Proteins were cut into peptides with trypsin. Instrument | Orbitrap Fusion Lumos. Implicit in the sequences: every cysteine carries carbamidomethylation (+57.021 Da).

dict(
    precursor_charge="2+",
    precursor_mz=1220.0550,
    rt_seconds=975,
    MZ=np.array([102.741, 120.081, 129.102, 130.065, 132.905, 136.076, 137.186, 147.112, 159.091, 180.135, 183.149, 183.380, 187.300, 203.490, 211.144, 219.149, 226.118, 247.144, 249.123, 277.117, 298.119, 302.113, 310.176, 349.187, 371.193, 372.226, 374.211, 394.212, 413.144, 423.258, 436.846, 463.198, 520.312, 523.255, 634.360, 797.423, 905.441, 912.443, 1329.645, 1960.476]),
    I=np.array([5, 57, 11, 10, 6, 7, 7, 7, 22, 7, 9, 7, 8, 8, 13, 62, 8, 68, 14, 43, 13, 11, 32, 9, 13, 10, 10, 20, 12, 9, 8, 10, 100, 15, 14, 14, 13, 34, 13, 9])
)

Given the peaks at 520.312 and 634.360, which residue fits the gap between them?
A residue mass of 114.043, that of asparagine (N), matches the observed gap of 114.048.

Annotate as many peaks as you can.
147.112 -> y1, 310.176 -> y2, 423.258 -> y3, 520.312 -> y4, 634.360 -> y5, 797.423 -> y6, 912.443 -> y7, 247.144 -> b2, 394.212 -> b3, 523.255 -> b4, 129.102 -> y1-H2O, 219.149 -> a2, 183.149 -> PL-CO internal, 211.144 -> PL internal, 249.123 -> FE-CO internal, 277.117 -> FE internal, 302.113 -> WD internal, 463.198 -> FEW internal, 120.081 -> imm(F), 136.076 -> imm(Y), 159.091 -> imm(W)

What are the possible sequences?
1. FVFEWDASEDTSIDYNPLYK | 99%

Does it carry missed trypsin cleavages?
Missed cleavages: none.

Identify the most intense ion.
The ion y4 gives the peak at m/z 520.312; it corresponds to the last 4 residues (PLYK), charge 1+.

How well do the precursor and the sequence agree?
Using the theoretical m/z of 1220.0550, one obtains an error of 0.0 ppm.